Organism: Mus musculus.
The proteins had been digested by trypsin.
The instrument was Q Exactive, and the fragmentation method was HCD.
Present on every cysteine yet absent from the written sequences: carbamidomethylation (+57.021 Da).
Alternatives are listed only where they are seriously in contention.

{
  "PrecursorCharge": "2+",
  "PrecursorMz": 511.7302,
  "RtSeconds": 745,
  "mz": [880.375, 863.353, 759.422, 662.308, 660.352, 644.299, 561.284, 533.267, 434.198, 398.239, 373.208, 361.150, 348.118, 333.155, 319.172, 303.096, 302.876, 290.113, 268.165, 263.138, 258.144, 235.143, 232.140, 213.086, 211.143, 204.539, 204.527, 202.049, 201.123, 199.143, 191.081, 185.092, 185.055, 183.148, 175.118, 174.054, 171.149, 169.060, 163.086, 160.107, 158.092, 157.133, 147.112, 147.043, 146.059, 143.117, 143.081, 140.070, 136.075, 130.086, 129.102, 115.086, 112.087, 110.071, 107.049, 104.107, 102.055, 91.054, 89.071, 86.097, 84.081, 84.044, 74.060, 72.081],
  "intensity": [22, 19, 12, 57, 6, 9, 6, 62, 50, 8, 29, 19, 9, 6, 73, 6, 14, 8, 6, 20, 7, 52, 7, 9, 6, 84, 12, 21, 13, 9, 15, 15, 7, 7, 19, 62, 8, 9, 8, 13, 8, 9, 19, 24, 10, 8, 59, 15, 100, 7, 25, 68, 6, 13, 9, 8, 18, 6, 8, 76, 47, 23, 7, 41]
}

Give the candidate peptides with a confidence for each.
AAW[Dioxidation]EVDSGR
Posterior probability: 0.90

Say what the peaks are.
imm. V	72.08
imm. E-H2O	84.04
imm. E	102.06
imm. R-NH3	112.09
a2	115.09
b2	143.08
y1-NH3	158.09
y1	175.12
y2	232.14
y3	319.17
a3	333.16
b3	361.15
y4	434.20
y5	533.27
y6-H2O	644.30
y6	662.31
y7-NH3	863.35
y7	880.38

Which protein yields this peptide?
Medium-chain specific acyl-CoA dehydrogenase, mitochondrial (Acadm, P45952), residues 340 to 348.

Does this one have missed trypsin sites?
The peptide contains none.